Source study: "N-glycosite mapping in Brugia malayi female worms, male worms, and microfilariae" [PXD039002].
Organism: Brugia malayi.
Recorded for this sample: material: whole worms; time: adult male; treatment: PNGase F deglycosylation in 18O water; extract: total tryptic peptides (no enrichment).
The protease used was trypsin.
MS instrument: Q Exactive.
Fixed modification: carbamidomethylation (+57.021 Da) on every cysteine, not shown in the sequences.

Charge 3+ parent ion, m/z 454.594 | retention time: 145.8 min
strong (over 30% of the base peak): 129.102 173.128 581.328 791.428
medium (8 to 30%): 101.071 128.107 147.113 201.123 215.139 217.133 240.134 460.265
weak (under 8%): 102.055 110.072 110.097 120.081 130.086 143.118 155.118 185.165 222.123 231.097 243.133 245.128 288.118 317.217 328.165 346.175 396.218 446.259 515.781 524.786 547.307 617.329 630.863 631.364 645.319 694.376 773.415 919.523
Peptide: TVLEKPFTEGLK - very high, 99%
PTMs: none
Bond coverage: 10 of 11
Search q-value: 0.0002
Observed mass: 1360.760 Da
Order not fixed by the main ion series: G10-L11
Peak assignments: 102.055 [imm. E]; 120.081 [imm. F]; 129.102 [y1-H2O+]; 130.086 [y1-NH3+]; 147.113 [y1+]; 173.128 [a2+]; 201.123 [b2+]; 215.139 [int(LE-CO)]; 217.133 [int(PF-CO)]; 231.097 [int(TE)]; 243.133 [int(LE)]; 245.128 [int(PF)]; 288.118 [int(TEG)]; 317.217 [y3+]; 328.165 [int(PFT-H2O)]; 346.175 [int(PFT)]; 396.218 [y7++]; 446.259 [y4+]; 460.265 [y8++]; 515.781 [y9-H2O++]; 524.786 [y9++]; 547.307 [y5+]; 581.328 [y10++]; 630.863 [y11++]; 631.364 [y11++ isotope]; 645.319 [int(PFTEGL)]; 694.376 [y6+]; 773.415 [y7-H2O+]; 791.428 [y7+]; 919.523 [y8+]